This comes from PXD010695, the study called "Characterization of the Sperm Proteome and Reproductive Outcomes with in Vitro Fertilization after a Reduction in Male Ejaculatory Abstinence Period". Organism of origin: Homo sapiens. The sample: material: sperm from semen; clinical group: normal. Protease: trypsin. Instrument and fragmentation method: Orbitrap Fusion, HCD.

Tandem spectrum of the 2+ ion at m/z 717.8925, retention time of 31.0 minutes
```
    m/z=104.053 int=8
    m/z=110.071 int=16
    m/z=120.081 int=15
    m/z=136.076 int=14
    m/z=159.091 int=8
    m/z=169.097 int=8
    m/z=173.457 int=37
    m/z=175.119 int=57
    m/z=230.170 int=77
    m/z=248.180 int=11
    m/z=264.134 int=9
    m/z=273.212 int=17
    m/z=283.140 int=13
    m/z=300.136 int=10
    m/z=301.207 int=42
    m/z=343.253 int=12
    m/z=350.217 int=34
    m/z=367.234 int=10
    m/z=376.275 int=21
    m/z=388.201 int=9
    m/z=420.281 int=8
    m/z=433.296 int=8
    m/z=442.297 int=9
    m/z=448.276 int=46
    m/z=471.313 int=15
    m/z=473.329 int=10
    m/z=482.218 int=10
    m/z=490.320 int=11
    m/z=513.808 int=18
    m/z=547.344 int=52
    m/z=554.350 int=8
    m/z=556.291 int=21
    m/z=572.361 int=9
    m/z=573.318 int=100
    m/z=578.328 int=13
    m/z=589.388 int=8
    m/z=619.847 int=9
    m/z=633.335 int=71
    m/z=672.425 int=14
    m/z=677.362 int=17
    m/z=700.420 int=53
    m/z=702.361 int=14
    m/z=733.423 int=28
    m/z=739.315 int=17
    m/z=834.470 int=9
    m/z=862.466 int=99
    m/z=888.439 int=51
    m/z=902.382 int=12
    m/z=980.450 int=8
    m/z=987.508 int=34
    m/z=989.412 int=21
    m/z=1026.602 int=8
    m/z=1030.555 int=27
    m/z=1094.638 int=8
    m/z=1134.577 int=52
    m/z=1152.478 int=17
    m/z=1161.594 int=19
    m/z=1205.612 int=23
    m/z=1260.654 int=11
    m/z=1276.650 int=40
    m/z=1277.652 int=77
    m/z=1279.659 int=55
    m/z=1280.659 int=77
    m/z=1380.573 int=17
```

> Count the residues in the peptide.
Residues: 10.

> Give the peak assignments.
175.12 is y1 | 573.32 is y5 | 702.36 is y6 | 888.44 is y7 | 987.51 is y8 | 1134.58 is y9 | 301.21 is b1 | 448.28 is b2 | 547.34 is b3 | 733.42 is b4 | 862.47 is b5 | 1030.56 is b7 | 1161.59 is b8 | 1260.65 is b9 | 388.20 is y3-NH3 | 556.29 is y5-NH3 | 273.21 is a1 | 420.28 is a2 | 834.47 is a5 | 169.10 is internal-PA | 300.14 is internal-PAM | 104.05 is imm M | 120.08 is imm F | 159.09 is imm W | 230.17 is cleaved tag

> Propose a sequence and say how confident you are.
{"(tmt)-AFVWEPAMVR": "very high, 99%"}